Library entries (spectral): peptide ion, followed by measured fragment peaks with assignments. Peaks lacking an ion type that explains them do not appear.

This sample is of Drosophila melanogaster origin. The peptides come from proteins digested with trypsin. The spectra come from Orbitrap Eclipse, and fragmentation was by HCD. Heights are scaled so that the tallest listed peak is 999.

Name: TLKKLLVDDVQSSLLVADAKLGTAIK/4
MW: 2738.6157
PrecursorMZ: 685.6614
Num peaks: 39
173.128 145 internal SL-CO
187.144 786 a2
200.139 336 internal AK
201.123 132 internal SL
215.139 274 b2
228.134 208 internal VQ
260.197 118 y2
270.145 172 internal SSL-H2O
288.156 171 internal SSL
330.129 129 internal VDD
401.239 151 internal SSLL
456.299 131 b8 2+
489.303 164 y5
494.295 148 y10 2+
513.813 443 b9 2+
543.829 272 y11 2+
563.348 126 b10 2+
600.371 265 y12 2+
602.387 271 y6
627.376 135 b11 2+
656.913 132 y13 2+
697.494 123 b6
700.427 233 y14 2+
730.482 128 y7
743.944 682 y15 2+
770.949 122 b14 2+
796.565 157 b7
798.968 152 y16-H2O 2+
799.462 401 y16-NH3 2+
801.517 225 y8
807.972 519 y16 2+
898.530 114 y9-H2O
916.543 418 y9
972.531 125 y19 2+
987.580 999 y10
1026.617 242 b9
1086.648 645 y11
1125.683 173 b10
1199.730 295 y12
Reliability: near certain

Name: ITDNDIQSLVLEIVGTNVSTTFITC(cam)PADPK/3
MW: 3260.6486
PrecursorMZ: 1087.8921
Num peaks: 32
187.144 113 a2
215.139 144 b2
226.155 122 y2-H2O
243.134 182 internal LE
244.165 999 y2
284.125 228 internal PAD
372.188 156 internal VGTN
444.155 320 internal C(cam)PAD
446.152 242 internal TDND
455.284 136 internal LVLE
527.282 820 y5
542.208 124 b5-NH3
559.234 381 b5
687.308 438 y6
788.359 493 y7
800.375 175 b7
887.414 155 b8
901.444 406 y8
982.479 171 b9-H2O
1000.494 127 b9
1048.512 230 y9
1082.538 175 b10-NH3
1099.559 349 b10
1149.554 198 y10
1250.607 202 y11
1337.636 561 y12
1341.684 412 b12
1436.717 255 y13
1550.760 144 y14
1690.809 157 y16-H2O
1708.800 169 y16
1709.811 193 y16 isotope
Reliability: near certain